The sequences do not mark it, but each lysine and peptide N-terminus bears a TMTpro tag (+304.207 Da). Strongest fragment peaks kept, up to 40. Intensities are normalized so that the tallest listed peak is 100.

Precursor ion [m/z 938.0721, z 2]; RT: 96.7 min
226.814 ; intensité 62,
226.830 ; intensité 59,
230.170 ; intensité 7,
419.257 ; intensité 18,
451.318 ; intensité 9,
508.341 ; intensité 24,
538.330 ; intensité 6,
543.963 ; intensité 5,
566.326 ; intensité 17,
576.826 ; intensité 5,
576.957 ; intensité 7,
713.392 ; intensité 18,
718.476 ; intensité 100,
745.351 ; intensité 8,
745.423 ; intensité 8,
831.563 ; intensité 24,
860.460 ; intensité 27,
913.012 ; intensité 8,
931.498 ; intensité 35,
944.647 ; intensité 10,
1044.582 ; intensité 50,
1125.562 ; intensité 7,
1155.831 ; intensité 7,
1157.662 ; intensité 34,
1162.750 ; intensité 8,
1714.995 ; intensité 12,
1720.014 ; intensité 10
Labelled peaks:
ion	m/z
y4	718.48
b6	1044.58
b5	931.50
b7	1157.66
b4	860.46
y5	831.56
y2	508.34
b3	713.39
b1	419.26
b2	566.33
y6	944.65
y1	451.32
y8	1162.75
a2	538.33
Best candidate: NFFFALLPLGK (99%)
Calculated mass: 1874.1315 Da
Intensity explained: 65%
Cleavages seen: 9 of 10
Protein match: Uncharacterized protein (Bd2436, Q6MKF8)
Precursor neutral mass: 1874.130 Da
Stretches of unproven order: P8-L9

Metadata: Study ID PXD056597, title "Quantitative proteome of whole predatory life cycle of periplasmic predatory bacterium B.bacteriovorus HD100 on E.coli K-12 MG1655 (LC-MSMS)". The sample under study is from Bdellovibrio bacteriovorus HD100. Sample details: strain: HD100 and K-12 MG1655; material: cell pellet; genotype: wild type; medium: Ca/HEPES buffer. Protease: trypsin. Mass spectrometer: Orbitrap Fusion Lumos.